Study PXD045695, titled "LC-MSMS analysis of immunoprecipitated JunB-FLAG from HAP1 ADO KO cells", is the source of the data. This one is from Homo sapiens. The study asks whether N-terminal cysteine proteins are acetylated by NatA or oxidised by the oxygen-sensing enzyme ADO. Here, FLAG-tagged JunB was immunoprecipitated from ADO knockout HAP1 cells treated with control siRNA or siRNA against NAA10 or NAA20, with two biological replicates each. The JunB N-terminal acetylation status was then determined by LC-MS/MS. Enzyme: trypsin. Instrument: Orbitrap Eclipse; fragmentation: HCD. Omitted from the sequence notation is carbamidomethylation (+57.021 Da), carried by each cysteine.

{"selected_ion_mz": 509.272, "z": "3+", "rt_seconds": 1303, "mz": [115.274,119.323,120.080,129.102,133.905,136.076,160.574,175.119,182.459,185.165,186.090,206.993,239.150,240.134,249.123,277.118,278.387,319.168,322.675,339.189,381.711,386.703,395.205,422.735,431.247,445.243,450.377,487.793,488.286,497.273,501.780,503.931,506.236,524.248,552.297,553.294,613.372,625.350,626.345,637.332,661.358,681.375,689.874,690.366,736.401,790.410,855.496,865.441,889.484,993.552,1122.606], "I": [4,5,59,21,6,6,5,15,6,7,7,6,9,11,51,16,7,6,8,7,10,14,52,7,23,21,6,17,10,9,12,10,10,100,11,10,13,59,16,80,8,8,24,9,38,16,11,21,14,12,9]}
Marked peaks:
  524.25 y4
  637.33 y5
  120.08 immonium F
  625.35 y10^2
  395.21 y3
  249.12 a2
  736.40 y6
  689.87 y11^2
  865.44 y7
  445.24 b7^2
  277.12 b2
  790.41 b6
  175.12 y1
  889.48 b7
  386.70 b6-H2O^2
  501.78 b8^2
  993.55 y8
  552.30 y9-H2O^2
  506.24 y4-H2O
  497.27 y8^2
  661.36 b5
  322.68 b5-NH3^2
  319.17 y5^2
  136.08 immonium Y
Peptide: FEKQKEVIEGYR
Reliability: very high
Other possibilities: none
Modified residues: none
Formula: C69H108N18O21
Calculated mass: 1524.7936 Da
Explained intensity: 72%
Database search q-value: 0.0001
Protein match: Transforming acidic coiled-coil-containing protein 3 (TACC3, Q9Y6A5)
Species: Homo sapiens
Neutral mass: 1524.794 Da
Order taken from the database: K3-Q4, G10-Y11